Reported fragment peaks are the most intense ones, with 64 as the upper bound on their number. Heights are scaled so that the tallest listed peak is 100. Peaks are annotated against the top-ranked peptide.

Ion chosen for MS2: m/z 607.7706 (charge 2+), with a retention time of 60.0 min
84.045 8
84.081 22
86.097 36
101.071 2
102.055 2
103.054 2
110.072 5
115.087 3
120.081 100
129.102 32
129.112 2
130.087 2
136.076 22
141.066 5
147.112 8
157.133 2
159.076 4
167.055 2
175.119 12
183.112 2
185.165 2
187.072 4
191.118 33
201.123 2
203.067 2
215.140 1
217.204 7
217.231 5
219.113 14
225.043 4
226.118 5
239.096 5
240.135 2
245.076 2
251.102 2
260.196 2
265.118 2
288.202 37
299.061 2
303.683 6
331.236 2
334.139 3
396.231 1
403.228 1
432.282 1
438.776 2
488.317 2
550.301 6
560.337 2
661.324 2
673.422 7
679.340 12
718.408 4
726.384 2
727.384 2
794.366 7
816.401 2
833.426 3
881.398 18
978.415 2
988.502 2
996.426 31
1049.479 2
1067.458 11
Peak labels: Imm-E-H2O at 84.045, Imm-L/I at 86.097, Imm-E at 102.055, Imm-F at 120.081, Imm-R at 129.112, internal AD-CO at 159.076, y1 at 175.119, internal AD at 187.072, a2 at 191.118, internal DS at 203.067, b2 at 219.113, internal DE at 245.076, y2 at 288.202, b3 at 334.139, y3 at 403.228, y4 at 550.301, y5-H2O at 661.324, y5 at 679.340, y6 at 794.366, y7 at 881.398, y8-H2O at 978.415, y8 at 996.426, y9 at 1067.458
Likeliest peptide: FADSDEFDIR (99%)
PTMs: none
Formula: C53H75N13O20
Theoretical neutral mass: 1213.5251 Da
Bond coverage: 9 of 9
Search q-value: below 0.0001
Source protein: HIT family protein (IGS65_005810, A0AAX1K104)
Residues: 106-115
Protein's organism: Streptococcus mutans
Observed mass: 1213.527 Da

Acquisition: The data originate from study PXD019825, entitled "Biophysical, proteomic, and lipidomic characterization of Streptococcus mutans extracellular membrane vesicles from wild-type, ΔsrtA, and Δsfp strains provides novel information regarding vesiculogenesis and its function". Sample organism: Streptococcus mutans serotype C. Sample conditions: material: cytoplasmic membrane; medium: Terleckyj defined medium; genotype: wild type. Cleaved with trypsin. The instrument in this experiment was Q Exactive HF.